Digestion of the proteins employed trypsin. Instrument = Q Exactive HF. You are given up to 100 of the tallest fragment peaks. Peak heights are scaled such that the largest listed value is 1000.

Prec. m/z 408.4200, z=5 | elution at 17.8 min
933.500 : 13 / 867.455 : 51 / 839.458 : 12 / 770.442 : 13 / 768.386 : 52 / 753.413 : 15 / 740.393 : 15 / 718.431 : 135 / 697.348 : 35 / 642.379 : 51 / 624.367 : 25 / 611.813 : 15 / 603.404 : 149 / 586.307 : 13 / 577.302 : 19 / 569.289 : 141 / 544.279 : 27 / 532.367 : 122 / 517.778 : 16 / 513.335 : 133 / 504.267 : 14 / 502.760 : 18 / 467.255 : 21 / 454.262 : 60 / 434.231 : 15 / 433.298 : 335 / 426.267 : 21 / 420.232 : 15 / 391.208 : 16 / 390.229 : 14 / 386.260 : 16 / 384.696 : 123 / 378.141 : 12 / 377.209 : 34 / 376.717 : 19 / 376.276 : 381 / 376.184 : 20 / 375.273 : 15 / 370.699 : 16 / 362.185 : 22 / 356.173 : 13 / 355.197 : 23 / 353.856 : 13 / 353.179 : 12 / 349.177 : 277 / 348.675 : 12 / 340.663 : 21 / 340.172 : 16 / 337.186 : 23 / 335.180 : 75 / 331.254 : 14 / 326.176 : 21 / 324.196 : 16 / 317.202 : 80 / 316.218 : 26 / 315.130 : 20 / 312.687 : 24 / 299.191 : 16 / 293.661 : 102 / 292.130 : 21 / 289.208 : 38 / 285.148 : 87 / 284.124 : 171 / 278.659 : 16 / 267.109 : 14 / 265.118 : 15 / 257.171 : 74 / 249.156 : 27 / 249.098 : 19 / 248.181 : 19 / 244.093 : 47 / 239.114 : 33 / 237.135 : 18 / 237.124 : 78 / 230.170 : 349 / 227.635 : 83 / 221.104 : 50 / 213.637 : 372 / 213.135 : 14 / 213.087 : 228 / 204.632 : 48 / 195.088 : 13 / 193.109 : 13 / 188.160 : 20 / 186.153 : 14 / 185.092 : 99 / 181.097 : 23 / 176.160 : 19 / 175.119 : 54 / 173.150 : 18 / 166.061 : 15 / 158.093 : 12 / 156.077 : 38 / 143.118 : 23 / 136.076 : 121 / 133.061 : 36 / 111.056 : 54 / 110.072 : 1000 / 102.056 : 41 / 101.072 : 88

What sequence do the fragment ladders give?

Taking the precursor at m/z 408.4200 with its charge of 5+, we get a neutral mass of 2037.064 Da.

y ions read from the C-terminal end; the starting point is water plus a proton (19.018):
y1 376.276: +357.258 = K(+229.16)
y2 513.335: +137.059 = H
y3 642.379: +129.044 = E
y4 770.442: +128.063 = Q
y5 933.500: +163.058 = Y
Taking the last y ion from MH+ leaves 1104.57 = a gap that this step does not resolve

b-ion ladder, read starting at the N-terminus, from a single proton (1.007):
b1 317.202: +316.195 = S with the terminal +229.16
b2 454.262: +137.060 = H
b3 569.289: +115.027 = D
b4 697.348: +128.059 = Q
b5 768.386: +71.038 = A
b6 867.455: +99.069 = V

b 867.455 plus y 933.500 differs from the neutral mass plus two protons by 238.12 = possibly H + T (order not shown)

The steps fix [TMT6plex]-SHDQAV[238.12]YQEHK[TMT6plex], where a mass stands for residues that they leave open.

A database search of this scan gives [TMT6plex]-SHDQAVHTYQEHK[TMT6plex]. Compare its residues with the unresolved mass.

238.12 = HT (calculated 238.107)
Total: 2037.043 Da calculated, 2037.064 Da from the precursor.

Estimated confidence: 90%
Fragment annotation: 376.276 = y1, 513.335 = y2, 257.171 = y2++, 642.379 = y3, 770.442 = y4, 933.500 = y5, 467.255 = y5++, 517.778 = y6++, 586.307 = y7++, 391.208 = y7+++, 317.202 = b1, 454.262 = b2, 227.635 = b2++, 569.289 = b3, 285.148 = b3++, 697.348 = b4, 349.177 = b4++, 768.386 = b5, 384.696 = b5++, 867.455 = b6, 434.231 = b6++, 502.760 = b7++, 624.367 = y3-H2O, 312.687 = y3-H2O++, 753.413 = y4-NH3, 376.717 = y4-H2O++, 377.209 = y4-NH3++, 577.302 = y7-H2O++, 340.172 = b4-H2O++, 340.663 = b4-NH3++, 376.184 = b5-NH3++, 544.279 = b8-H2O++, 289.208 = a1, 426.267 = a2, 740.393 = a5, 839.458 = a6, 221.104 = int HT-H2O, 237.124 = int TY-CO, 237.135 = int VH, 239.114 = int HT, 244.093 = int DQ, 249.098 = int EH-H2O, 265.118 = int TY, 267.109 = int EH, 292.130 = int YQ, 315.130 = int DQA, 101.072 = Imm-Q, 102.056 = Imm-E, 110.072 = Imm-H, 136.076 = Imm-Y, 230.170 = intact tag